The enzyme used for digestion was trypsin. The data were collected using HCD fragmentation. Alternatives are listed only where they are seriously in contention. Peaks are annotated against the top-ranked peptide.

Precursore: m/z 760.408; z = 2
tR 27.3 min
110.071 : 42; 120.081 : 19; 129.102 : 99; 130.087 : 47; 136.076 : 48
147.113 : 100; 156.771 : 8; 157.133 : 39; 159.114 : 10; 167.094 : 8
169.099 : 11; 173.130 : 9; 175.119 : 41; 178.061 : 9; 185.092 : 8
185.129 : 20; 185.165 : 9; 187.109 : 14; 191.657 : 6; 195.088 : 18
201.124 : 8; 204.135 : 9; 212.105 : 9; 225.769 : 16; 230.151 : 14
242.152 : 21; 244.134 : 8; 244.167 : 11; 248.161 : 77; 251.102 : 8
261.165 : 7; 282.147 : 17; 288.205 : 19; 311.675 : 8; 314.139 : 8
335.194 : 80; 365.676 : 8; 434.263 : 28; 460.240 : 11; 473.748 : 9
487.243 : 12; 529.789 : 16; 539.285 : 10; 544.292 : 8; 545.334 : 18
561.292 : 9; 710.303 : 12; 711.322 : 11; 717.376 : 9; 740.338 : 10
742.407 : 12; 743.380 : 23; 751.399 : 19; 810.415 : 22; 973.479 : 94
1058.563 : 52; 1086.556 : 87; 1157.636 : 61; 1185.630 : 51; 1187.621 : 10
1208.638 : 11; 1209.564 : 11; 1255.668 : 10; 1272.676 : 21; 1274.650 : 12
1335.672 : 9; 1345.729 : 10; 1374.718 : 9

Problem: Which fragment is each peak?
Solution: [(129.102, "y1-H2O"), (130.087, "y1-NH3"), (136.076, "immonium Y"), (147.113, "y1"), (157.133, "a2"), (159.114, "int. VS-CO"), (169.099, "int. AP"), (185.129, "b2"), (187.109, "int. VS"), (230.151, "y2-H2O"), (242.152, "b3"), (248.161, "y2"), (335.194, "y3"), (434.263, "y4"), (487.243, "b9(2+)"), (751.399, "precursor-H2O(2+)"), (810.415, "b8"), (973.479, "b9"), (1058.563, "a10"), (1086.556, "b10"), (1157.636, "a11"), (1185.630, "b11"), (1272.676, "b12")]

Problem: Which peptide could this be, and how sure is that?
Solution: ALGAPRDEYIVSTK - very strong, 99%